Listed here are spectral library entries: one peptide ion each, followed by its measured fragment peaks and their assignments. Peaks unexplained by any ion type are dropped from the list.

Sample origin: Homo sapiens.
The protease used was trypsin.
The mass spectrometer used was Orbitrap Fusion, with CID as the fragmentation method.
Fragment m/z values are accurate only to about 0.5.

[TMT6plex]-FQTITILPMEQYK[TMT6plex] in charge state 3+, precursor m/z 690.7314
513.02(100.0) y6++
848.20(92.5) b12++
1046.62(76.4) b7
1024.47(72.3) y6
458.45(67.4) b6-H2O++
1047.58(63.1) b7 isotope
376.23(60.9) y1
523.68(59.5) b7++
539.38(35.4) y2
933.54(30.9) b6
467.26(28.9) b6++
667.28(27.8) y3
934.57(22.6) b6 isotope
766.50(17.0) b11++
702.77(12.9) b10++
540.30(12.9) y2 isotope
796.32(11.8) y4
668.23(10.9) y3 isotope
Conf.: firm, 99%

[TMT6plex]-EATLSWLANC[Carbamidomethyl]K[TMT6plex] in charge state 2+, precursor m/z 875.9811
1107.50(100.0) y7
721.36(64.7) y4
867.09(61.3) prec-H2O++
834.43(59.6) y5
644.36(55.5) b4
1030.52(54.9) b7
731.36(51.5) b5
1020.54(49.0) y6
650.26(45.9) y3
1392.74(43.2) y10
531.33(43.1) b3
1220.62(41.5) y8
1101.64(39.5) b8
917.51(32.7) b6
1321.74(31.3) y9
899.46(31.2) b6-H2O
430.16(25.8) b2
536.20(21.9) y2
1393.67(21.4) y10 isotope
359.21(19.1) b1
1215.65(16.3) b9
713.38(16.0) b5-H2O
626.26(15.6) b4-H2O
376.24(14.0) y1
835.32(13.8) y5 isotope
889.55(13.2) a6
Conf.: firm, 99%

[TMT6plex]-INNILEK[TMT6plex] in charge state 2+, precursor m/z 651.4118
642.74(100.0) prec-H2O++
959.53(77.3) y6
376.20(61.0) y1
618.34(52.3) y3
926.46(51.4) b6
343.16(40.6) b1
684.36(34.5) b4
505.25(30.6) y2
571.28(30.4) b3
731.46(28.2) y4
797.45(21.2) b5
315.27(20.3) a1
845.60(20.2) y5
457.22(18.5) b2
942.48(16.2) y6-NH3
619.42(13.6) y3 isotope
960.49(11.5) y6 isotope
Conf.: firm, 99%